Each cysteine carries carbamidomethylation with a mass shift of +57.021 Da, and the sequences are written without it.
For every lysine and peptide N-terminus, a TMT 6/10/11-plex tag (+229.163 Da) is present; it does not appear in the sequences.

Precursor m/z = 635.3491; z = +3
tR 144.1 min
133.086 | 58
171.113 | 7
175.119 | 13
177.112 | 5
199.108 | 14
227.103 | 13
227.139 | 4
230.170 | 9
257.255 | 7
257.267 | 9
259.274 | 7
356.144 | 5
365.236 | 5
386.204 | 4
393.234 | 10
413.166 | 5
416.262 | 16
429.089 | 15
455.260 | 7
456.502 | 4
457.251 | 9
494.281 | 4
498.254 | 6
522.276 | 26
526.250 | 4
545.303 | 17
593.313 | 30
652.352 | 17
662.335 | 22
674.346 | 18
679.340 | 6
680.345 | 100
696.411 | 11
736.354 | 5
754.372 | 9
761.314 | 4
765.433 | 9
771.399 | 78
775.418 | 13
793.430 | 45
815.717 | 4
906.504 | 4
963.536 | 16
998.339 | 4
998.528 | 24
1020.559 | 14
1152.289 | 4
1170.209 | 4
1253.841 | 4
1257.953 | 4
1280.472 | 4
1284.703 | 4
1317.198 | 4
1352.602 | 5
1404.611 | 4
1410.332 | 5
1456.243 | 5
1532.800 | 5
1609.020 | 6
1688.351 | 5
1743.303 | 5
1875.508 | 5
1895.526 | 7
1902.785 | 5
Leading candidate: YEASILGGLPEEGLAR (secure)
Mods: only the fixed ones; Chemical formula: C82[13C]4H139N20[15N]O27; Mass error: +0.0 ppm; Explained intensity: 68%; Bond coverage: 13 of 15; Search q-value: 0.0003; Measured neutral mass: 1903.025 Da; Order not fixed by the main ion series: G13-A15
Annotation:
133.086 | 58 <?>
171.113 | 7 <LG internal>
175.119 | 13 <y1>
177.112 | 5 <?>
199.108 | 14 <PE-CO internal>
227.103 | 13 <PE internal>
227.139 | 4 <?>
230.170 | 9 <cleaved tag>
257.255 | 7 <?>
257.267 | 9 <?>
259.274 | 7 <?>
356.144 | 5 <PEE internal>
365.236 | 5 <a1>
386.204 | 4 <y7^2+>
393.234 | 10 <b1>
413.166 | 5 <PEEG internal>
416.262 | 16 <y4>
429.089 | 15 <?>
455.260 | 7 <?>
456.502 | 4 <?>
457.251 | 9 <?>
494.281 | 4 <a2>
498.254 | 6 <?>
522.276 | 26 <b2>
526.250 | 4 <PEEGL internal>
545.303 | 17 <y5>
593.313 | 30 <b3>
652.352 | 17 <a4>
662.335 | 22 <b4-H2O>
674.346 | 18 <y6>
679.340 | 6 <?>
680.345 | 100 <b4>
696.411 | 11 <?>
736.354 | 5 <?>
754.372 | 9 <y7-NH3>
761.314 | 4 <?>
765.433 | 9 <a5>
771.399 | 78 <y7>
775.418 | 13 <b5-H2O>
793.430 | 45 <b5>
815.717 | 4 <?>
906.504 | 4 <?>
963.536 | 16 <b7>
998.339 | 4 <?>
998.528 | 24 <y10>
1020.559 | 14 <b8>
1152.289 | 4 <?>
1170.209 | 4 <?>
1253.841 | 4 <?>
1257.953 | 4 <?>
1280.472 | 4 <?>
1284.703 | 4 <?>
1317.198 | 4 <?>
1352.602 | 5 <?>
1404.611 | 4 <?>
1410.332 | 5 <?>
1456.243 | 5 <?>
1532.800 | 5 <?>
1609.020 | 6 <?>
1688.351 | 5 <?>
1743.303 | 5 <?>
1875.508 | 5 <?>
1895.526 | 7 <?>
1902.785 | 5 <?>

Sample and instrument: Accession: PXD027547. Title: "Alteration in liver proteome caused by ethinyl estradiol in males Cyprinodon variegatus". The sample was prepared from Cyprinodon variegatus. The study asks how the synthetic estrogen ethinyl estradiol changes the liver proteome of adult male sheepshead minnow. Fish were exposed to 100 ng/L ethinyl estradiol or a DMSO solvent control for 7 days. Five pools per treatment, each of three fish, were labelled in one TMT10-plex set and split into 8 fractions. The sample: run type: fraction series; material: liver; sex: male; TMT mix: 5 ethinyl estradiol 100 ng/L pools and 5 solvent control (DMSO) pools; time: 7 days exposure. The peptides result from digestion with trypsin. Source instrument: LTQ Orbitrap Elite.